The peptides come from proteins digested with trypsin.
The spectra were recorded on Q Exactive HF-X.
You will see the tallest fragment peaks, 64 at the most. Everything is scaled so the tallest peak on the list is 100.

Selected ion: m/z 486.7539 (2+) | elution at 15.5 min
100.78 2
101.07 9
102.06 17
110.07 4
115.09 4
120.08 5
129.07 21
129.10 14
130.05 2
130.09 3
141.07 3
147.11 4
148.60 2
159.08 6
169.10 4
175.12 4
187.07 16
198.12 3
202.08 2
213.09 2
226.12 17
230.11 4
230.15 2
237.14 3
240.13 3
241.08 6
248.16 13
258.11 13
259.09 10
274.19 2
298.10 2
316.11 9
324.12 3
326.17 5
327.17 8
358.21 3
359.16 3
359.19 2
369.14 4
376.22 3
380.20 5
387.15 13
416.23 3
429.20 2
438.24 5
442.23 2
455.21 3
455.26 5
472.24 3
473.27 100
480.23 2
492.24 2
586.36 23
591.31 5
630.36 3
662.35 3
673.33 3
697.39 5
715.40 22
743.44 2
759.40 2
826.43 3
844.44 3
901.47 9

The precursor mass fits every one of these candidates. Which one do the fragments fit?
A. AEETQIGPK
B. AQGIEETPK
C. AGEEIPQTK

Best fit: C
Matched b and y ions by option: 2 for A, 2 for B and 12 for C.

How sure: 99%
Ion assignments:
| m/z | ion |
|---|---|
| 101.07 | a2 |
| 102.06 | imm. E |
| 129.07 | b2 |
| 129.10 | y1-H2O |
| 130.09 | y1-NH3 |
| 147.11 | y1 |
| 159.08 | int GE-CO |
| 187.07 | int GE |
| 198.12 | int PQ-CO |
| 226.12 | int PQ |
| 230.11 | a3 |
| 230.15 | y2-H2O |
| 237.14 | y4^2 |
| 241.08 | int EE-H2O |
| 248.16 | y2 |
| 258.11 | b3 |
| 259.09 | int EE |
| 298.10 | int GEE-H2O |
| 316.11 | int GEE |
| 327.17 | int PQT |
| 358.21 | y3-H2O |
| 359.16 | a4 |
| 359.19 | y3-NH3 |
| 369.14 | b4-H2O |
| 376.22 | y3 |
| 387.15 | b4 |
| 429.20 | int GEEI |
| 442.23 | y8-H2O^2 |
| 455.26 | y4-H2O |
| 473.27 | y4 |
| 586.36 | y5 |
| 697.39 | y6-H2O |
| 715.40 | y6 |
| 826.43 | y7-H2O |
| 844.44 | y7 |
| 901.47 | y8 |